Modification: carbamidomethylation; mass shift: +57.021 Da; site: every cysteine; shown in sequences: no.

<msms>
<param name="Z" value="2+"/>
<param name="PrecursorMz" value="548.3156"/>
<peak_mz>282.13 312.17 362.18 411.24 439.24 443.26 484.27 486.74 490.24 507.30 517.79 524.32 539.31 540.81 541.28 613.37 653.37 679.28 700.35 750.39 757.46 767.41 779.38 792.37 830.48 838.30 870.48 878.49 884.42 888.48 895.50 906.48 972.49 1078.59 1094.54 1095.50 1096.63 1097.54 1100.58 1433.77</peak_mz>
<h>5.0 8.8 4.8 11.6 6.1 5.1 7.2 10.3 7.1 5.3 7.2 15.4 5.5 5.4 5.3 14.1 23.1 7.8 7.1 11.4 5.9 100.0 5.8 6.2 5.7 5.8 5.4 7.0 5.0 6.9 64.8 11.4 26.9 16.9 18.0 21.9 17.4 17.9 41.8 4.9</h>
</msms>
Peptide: SIKNEIVHR (high, 99%)
Formula: C47H82N16O14 | Mass error: -2.7 ppm | Cleavages seen: 5 of 8 | Protein's organism: Mus musculus | Neutral mass: 1094.617 Da
Peak annotations: 411.24 y3; 524.32 y4; 653.37 y5; 767.41 y6; 895.50 y7; 443.26 b4; 507.30 y4-17; 750.39 y6-17; 878.49 y7-17; 539.31 p-18^2

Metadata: The sample originates from Mus musculus. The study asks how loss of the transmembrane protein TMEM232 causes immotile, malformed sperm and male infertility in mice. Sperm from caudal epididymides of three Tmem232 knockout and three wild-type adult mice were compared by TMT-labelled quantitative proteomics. Recorded for this sample: material: sperm from caudal epididymis; time: 8 weeks old; multiplexed genotypes: Tmem232 knockout and wild type. Protease used: trypsin. The peptides were measured on timsTOF Pro. Multiply charged fragments may be listed at their singly charged m/z, since the data were charge-deconvoluted.